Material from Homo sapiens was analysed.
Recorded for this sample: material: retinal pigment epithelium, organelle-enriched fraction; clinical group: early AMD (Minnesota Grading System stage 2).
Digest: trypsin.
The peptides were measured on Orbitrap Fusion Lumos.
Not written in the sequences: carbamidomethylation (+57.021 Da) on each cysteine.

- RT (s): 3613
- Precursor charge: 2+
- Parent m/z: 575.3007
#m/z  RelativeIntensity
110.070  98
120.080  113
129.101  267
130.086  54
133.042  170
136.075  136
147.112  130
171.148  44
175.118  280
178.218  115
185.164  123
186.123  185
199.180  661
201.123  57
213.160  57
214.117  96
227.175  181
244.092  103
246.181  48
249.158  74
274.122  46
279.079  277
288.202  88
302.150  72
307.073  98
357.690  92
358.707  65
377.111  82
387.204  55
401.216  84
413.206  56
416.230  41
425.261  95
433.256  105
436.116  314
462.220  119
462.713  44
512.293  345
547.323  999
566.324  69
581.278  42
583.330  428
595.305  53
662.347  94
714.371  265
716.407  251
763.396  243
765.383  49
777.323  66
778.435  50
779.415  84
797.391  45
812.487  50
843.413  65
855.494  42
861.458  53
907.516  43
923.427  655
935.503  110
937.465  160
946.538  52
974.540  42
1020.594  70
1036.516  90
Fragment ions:
y1 +K	147.112
y2 +V	246.181
y5 +PGF	547.323
y6 +D	662.347
y7 +T	763.396
y8 +C	923.427
y8++	462.220
y9 +L	1036.516
b2 +LL	227.175
b3 +C	387.204
y1-H2O	129.101
y1-NH3	130.086
a2	199.180
PGF internal	302.150
CTD internal	377.111
PGFV internal	401.216
immonium F	120.080
immonium C(cam)	133.042
Sequences that fit: {"LLCTDPGFVK": 0.99}
Modifications: only the fixed ones | Formula: C52H84N12O15S | Cleavages seen: 7 of 9 | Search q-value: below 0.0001 | Protein match: Mast/stem cell growth factor receptor Kit (KIT, P10721) | Position in protein: 56-65 | Taxon: Homo sapiens | Stretches of unproven order: P6-F8